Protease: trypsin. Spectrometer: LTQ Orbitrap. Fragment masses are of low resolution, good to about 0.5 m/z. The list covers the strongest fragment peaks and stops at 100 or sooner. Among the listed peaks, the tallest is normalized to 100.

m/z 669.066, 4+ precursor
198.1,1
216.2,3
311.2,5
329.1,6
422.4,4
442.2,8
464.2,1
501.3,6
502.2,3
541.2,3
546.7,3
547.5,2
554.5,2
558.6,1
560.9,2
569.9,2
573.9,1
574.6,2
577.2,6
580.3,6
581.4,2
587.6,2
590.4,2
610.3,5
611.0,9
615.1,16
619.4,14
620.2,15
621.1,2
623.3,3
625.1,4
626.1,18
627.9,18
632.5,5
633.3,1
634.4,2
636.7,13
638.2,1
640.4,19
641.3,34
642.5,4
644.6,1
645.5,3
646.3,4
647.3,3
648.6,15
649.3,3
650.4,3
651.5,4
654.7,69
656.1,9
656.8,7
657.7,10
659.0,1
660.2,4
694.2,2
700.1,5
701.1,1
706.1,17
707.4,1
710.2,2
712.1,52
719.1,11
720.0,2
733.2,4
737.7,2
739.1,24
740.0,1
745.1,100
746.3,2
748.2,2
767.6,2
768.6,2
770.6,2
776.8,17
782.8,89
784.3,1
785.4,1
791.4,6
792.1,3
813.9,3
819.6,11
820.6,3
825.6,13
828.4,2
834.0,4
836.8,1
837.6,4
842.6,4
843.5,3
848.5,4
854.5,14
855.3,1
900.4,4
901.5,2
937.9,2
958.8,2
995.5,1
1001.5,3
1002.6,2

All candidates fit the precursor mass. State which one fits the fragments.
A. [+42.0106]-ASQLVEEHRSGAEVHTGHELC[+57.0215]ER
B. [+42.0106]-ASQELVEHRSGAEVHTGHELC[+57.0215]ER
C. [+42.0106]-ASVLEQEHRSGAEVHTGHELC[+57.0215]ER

(A)
Number of matched b and y ions: 34 for A, 32 for B and 30 for C.

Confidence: almost certain
Explained peaks: b3-H2O+ 311.2 | b3+ 329.1 | b4+ 442.2 | b5+ 541.2 | y4+ 577.2 | b12++ 654.7 | y5+ 706.1 | y18+++ 712.1 | b13++ 719.1 | y19+++ 745.1 | y14++ 791.4 | y22+++ 854.5 | y7+ 900.4 | y7+ M+1 901.5 | y8+ 1001.5 | y8+ M+1 1002.6